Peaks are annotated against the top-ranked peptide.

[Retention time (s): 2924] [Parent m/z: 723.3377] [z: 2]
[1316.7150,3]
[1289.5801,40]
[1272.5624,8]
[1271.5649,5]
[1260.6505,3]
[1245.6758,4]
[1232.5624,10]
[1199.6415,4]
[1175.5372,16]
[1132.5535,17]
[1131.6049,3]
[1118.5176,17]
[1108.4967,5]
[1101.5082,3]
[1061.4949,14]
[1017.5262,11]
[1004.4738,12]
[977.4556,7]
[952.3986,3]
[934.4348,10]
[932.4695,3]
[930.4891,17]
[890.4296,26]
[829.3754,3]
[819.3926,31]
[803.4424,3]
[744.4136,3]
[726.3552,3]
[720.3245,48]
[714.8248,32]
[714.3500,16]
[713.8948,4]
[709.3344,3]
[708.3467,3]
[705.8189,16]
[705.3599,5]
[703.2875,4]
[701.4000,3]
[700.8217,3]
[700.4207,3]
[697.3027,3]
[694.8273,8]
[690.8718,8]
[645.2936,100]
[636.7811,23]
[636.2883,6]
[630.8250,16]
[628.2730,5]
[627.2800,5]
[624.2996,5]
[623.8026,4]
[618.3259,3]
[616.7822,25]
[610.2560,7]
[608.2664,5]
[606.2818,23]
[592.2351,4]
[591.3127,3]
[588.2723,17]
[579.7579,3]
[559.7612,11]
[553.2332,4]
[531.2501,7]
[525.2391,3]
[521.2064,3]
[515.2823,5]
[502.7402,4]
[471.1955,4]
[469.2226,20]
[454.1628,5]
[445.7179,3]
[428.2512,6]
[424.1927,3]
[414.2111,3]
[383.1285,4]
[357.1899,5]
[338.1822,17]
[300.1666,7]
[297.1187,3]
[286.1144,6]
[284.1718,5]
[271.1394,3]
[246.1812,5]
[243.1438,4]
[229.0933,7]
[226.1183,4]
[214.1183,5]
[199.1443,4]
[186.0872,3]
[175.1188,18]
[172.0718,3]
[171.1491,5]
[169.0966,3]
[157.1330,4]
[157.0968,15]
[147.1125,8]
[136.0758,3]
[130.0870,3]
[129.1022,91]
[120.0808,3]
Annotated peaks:
y1 +R 175.1188
y2 +Y 338.1822
y3 +M 469.2226
y4 +H 606.2818
y5 +N 720.3245
y6 +V 819.3926
y7 +A 890.4296
y7^2 445.7179
y8 +N 1004.4738
y8^2 502.7402
y9 +G 1061.4949
y9^2 531.2501
y10 +G 1118.5176
y10^2 559.7612
y11 +G 1175.5372
y11^2 588.2723
y12 +G 1232.5624
y12^2 616.7822
y13 +G 1289.5801
y13^2 645.2936
y14^2 +V 694.8273
b2 +GV 157.0968
b3 +G 214.1183
b4 +G 271.1394
b9 627.2800
b10 +V 726.3552
b12 +NH 977.4556
b13 +M 1108.4967
b14 +Y 1271.5649
b14^2 636.2883
y11-17^2 579.7579
y12-17^2 608.2664
y13-17 1272.5624
y13-17^2 636.7811
b7-18 424.1927
b9-17 610.2560
b10-18 708.3467
a2 129.1022
a4 243.1438
precursor-17^2 714.8248
internal-GN 172.0718
internal-NA 186.0872
internal-GGN 229.0933
internal-GGGN 286.1144
immonium Y 136.0758
Best match: GVGGGGGNAVNHMYR, probability 99%
Modifications: none | Elemental formula: C59H92N22O19S | Intensity explained: 71% | Bonds covered: 14 of 14 | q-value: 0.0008 | Measured neutral mass: 1444.661 Da | Peptide ends: one end was not made by the enzyme

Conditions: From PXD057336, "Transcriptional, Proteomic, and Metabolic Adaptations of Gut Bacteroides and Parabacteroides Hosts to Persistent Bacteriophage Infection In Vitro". Protease for the digest: trypsin. The instrument in this experiment was Orbitrap Exploris 480; ions were fragmented by HCD.